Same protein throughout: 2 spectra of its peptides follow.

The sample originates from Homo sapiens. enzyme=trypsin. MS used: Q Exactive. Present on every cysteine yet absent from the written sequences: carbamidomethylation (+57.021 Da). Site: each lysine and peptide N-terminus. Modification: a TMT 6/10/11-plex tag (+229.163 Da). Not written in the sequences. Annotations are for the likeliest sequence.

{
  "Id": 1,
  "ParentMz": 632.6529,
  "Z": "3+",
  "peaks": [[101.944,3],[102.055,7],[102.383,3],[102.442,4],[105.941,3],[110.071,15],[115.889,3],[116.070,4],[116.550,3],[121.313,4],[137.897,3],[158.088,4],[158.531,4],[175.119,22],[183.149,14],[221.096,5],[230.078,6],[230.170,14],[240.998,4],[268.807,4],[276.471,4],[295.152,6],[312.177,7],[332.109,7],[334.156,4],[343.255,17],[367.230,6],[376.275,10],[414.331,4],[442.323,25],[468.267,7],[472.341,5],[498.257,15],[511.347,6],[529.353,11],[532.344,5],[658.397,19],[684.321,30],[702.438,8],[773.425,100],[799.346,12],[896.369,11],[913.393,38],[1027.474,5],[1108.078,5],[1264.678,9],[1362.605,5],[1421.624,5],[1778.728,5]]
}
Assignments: y1 +R 175.119, y2 +H 312.177, y3 +W 498.257, y5 +GE 684.321, y6 +D 799.346, y7 +N 913.393, b1 +L 343.255, b2 +V 442.323, b3 +S 529.353, b4 +E 658.397, b5 +D 773.425, y2-NH3 295.152, y7-NH3 896.369, b3-H2O 511.347, a2 414.331, internal-ND 230.078, internal-SED 332.109, imm(E) 102.055, imm(H) 110.071, tag ion 230.170
First choice: LVSEDPINDGEWHR (confidence 99%)

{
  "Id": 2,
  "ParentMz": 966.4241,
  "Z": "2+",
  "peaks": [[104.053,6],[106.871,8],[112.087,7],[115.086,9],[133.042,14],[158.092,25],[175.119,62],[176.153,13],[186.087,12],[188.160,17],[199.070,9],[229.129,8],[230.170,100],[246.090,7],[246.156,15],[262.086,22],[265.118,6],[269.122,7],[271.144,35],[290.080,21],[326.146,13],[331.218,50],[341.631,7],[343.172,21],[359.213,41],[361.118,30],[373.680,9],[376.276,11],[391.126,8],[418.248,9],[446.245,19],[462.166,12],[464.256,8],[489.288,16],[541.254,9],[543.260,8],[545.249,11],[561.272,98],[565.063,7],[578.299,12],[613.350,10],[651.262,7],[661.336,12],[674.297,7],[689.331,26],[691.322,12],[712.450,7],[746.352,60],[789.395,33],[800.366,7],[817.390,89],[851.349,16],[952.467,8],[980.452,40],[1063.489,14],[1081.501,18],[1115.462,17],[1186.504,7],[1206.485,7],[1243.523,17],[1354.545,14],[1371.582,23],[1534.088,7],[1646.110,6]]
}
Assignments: y1 +R 175.119, y2 +A 246.156, y6 691.322, y7 +C 851.349, y9 +YT 1115.462, y10 +A 1186.504, y11 +G 1243.523, y12 +Q 1371.582, b1 +E 359.213, b2 +S 446.245, b3 +D 561.272, b4 +Q 689.331, b5 +G 746.352, b6 +A 817.390, b7 +Y 980.452, b8 +T 1081.501, y1-NH3 158.092, y2-NH3 229.129, y3-NH3 343.172, y5-NH3 545.249, y6-NH3 674.297, y12-NH3 1354.545, b3-H2O 543.260, b6-NH3 800.366, b8-H2O 1063.489, a1 331.218, a2 418.248, a4 661.336, a6 789.395, internal-QG 186.087, internal-MN 246.090, internal-TC 262.086, internal-YT 265.118, internal-CE 290.080, internal-CEA 361.118, internal-TCE 391.126, internal-TCEA 462.166, imm(M) 104.053, imm(R-NH3) 112.087, imm(C(cam)) 133.042, tag ion 230.170
First choice: ESDQGAYTCEAMNAR (confidence 99%)

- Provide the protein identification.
  Basement membrane-specific heparan sulfate proteoglycan core protein (HSPG2, P98160).